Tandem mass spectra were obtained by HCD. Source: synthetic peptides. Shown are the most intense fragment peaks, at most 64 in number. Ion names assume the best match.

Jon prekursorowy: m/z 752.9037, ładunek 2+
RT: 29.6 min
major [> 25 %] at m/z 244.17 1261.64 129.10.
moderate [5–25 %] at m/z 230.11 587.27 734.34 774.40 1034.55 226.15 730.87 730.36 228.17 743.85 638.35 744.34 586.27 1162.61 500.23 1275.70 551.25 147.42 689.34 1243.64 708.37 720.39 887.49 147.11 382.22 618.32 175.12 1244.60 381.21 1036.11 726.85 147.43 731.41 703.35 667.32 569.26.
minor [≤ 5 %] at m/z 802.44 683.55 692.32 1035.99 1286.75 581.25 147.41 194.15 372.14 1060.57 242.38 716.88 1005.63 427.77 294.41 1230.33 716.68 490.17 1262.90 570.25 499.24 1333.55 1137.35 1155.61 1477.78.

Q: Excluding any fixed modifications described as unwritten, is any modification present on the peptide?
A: No, none.

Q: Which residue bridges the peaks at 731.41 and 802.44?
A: It works out to 71.03, which fits alanine (A) (residue mass 71.04).

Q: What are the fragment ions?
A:
ion	m/z
y1	147.11
y2	244.17
y6	703.35
y7	774.40
y8	887.49
y9	1034.55
y10	1162.61
y11	1275.70
y11(2+)	638.35
b2	230.11
b5	618.32
b6	731.41
b7	802.44
b11	1261.64
y1-18	129.10
y2-18	226.15
b11-18	1243.64
b11-17	1244.60

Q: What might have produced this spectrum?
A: TQLQFIAKESDPK
How sure: firm, 99%